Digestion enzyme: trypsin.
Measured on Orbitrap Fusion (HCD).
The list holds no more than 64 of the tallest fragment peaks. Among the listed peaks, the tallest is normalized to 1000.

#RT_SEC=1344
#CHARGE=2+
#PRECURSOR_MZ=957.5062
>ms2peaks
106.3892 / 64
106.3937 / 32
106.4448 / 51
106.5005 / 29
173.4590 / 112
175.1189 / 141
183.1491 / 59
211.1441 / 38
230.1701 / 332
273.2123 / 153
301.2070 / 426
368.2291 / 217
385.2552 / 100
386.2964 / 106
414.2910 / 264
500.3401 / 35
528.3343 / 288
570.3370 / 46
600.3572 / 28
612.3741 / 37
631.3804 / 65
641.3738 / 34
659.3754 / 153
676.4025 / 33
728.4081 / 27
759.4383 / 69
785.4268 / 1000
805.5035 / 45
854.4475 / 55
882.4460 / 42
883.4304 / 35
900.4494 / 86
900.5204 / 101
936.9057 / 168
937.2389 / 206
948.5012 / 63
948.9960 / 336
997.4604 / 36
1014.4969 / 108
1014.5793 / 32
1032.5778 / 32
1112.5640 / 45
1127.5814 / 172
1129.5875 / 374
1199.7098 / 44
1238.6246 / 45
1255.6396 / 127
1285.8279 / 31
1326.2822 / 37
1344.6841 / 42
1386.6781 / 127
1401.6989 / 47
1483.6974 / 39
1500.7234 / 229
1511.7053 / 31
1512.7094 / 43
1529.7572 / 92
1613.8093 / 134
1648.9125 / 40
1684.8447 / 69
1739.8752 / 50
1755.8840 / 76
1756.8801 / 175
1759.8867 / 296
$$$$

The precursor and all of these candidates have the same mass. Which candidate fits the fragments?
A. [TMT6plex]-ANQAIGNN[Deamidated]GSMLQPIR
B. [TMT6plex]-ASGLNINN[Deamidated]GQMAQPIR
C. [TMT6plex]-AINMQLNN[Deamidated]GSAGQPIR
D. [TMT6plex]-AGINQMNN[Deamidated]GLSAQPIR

Result: C, [TMT6plex]-AINMQLNN[Deamidated]GSAGQPIR.

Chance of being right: 0.99
Matched peaks:
175.1189 y1
385.2552 y3
570.3370 y5
641.3738 y6
728.4081 y7
785.4268 y8
900.4494 y9
1014.4969 y10
1127.5814 y11
1255.6396 y12
1386.6781 y13
1500.7234 y14
1613.8093 y15
301.2070 b1
414.2910 b2
528.3343 b3
659.3754 b4
900.5204 b6
1129.5875 b8
1344.6841 b11
1401.6989 b12
1529.7572 b13
368.2291 y3-17
882.4460 y9-18
883.4304 y9-17
1483.6974 y14-17
1112.5640 b8-17
273.2123 a1
386.2964 a2
500.3401 a3
631.3804 a4
948.5012 prec-18^2+
948.9960 prec-17^2+
183.1491 int(PI-28)
211.1441 int(PI)
230.1701 tag ion